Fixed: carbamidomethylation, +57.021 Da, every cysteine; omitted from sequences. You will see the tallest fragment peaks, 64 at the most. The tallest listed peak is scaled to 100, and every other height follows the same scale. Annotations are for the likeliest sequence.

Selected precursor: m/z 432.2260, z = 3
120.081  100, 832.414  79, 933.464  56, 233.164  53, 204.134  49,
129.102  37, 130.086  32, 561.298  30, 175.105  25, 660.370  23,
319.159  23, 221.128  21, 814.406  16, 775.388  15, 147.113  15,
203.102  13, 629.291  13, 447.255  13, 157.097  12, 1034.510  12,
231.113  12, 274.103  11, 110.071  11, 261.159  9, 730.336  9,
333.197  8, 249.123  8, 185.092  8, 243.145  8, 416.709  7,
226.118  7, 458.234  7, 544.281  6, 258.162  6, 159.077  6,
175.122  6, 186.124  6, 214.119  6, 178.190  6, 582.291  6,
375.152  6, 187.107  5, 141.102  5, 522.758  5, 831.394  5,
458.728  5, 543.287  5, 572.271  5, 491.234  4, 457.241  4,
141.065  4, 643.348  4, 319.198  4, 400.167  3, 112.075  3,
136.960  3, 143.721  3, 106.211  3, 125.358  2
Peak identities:
  147.11 y1
  204.13 y2
  319.16 y3
  447.26 y4
  561.30 y5
  660.37 y6
  775.39 y7
  832.41 y8
  416.71 y8²⁺
  933.46 y9
  1034.51 y10
  261.16 b2
  129.10 y1-H2O
  130.09 y1-NH3
  186.12 y2-H2O
  187.11 y2-NH3
  543.29 y5-H2O
  814.41 y8-H2O
  458.23 y9-H2O²⁺
  582.29 y11-H2O²⁺
  831.39 b8-NH3
  233.16 a2
  141.07 int TG-H2O
  159.08 int TG
  185.09 int TT-H2O
  203.10 int TT
  214.12 int VN
  221.13 int FT-CO
  231.11 int FT-H2O
  243.15 int NK
  249.12 int FT
  274.10 int TGD
  375.15 int TTGD
  457.24 int DVNK
  120.08 immonium F
Top candidate: IFTTGDVNKDGK [near certain, 99%]
Molecular formula: C56H91N15O20
Precursor error: -0.2 ppm
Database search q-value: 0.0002
Order taken from the database: I1-F2

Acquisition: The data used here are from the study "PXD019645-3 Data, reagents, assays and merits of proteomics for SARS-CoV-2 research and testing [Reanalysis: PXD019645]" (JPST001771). Sample conditions: material: cells. Peptides were produced with trypsin as the protease. MS/MS acquired on Orbitrap Fusion Lumos.